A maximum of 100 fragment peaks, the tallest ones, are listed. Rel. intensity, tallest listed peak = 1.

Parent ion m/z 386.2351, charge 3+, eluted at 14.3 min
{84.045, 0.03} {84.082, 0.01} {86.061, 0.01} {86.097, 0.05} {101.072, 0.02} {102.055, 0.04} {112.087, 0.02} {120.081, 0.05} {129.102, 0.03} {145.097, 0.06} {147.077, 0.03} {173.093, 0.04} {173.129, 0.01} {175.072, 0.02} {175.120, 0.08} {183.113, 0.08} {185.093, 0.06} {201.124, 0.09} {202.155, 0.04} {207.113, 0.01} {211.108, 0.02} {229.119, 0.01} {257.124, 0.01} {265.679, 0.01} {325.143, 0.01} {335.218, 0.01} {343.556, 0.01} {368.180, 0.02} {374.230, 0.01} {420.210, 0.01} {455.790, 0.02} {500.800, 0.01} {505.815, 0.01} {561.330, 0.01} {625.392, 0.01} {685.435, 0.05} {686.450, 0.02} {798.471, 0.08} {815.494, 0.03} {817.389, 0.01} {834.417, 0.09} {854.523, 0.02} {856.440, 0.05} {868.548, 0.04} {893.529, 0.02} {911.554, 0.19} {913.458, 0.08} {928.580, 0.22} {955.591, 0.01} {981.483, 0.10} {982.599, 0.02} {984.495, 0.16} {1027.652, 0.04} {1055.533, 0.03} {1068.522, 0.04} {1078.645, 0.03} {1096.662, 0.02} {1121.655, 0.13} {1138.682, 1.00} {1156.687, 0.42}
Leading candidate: EVLERAKRR
Probability correct: 0.99
Molecular formula: C48H89N19O14
Error: -0.1 ppm
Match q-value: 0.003
Organism: Homo sapiens
Order not fixed by the main ion series: A6-R8
Peak identities:
immonium E-H2O 84.045
immonium K-NH3 84.082
immonium L/I 86.097
a1 102.055
immonium R-NH3 112.087
y1 175.120
a2 201.124
b2-H2O 211.108
b2 229.119
y4^2+ 265.679
y5-NH3^2+ 335.218
y7-H2O^2+ 455.790
y8-NH3^2+ 505.815
y5 686.450
y6-NH3 798.471
y6 815.494
y7-NH3 911.554
y7 928.580
b8 982.599
y8 1027.652
precursor 1156.687

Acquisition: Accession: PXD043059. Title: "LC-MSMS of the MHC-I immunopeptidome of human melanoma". The sample is from Homo sapiens. Recorded for this sample: extract: MHC class I immunoprecipitated peptides. The experiment did not involve protease digestion of the sample. The measurements were made on orbitrap.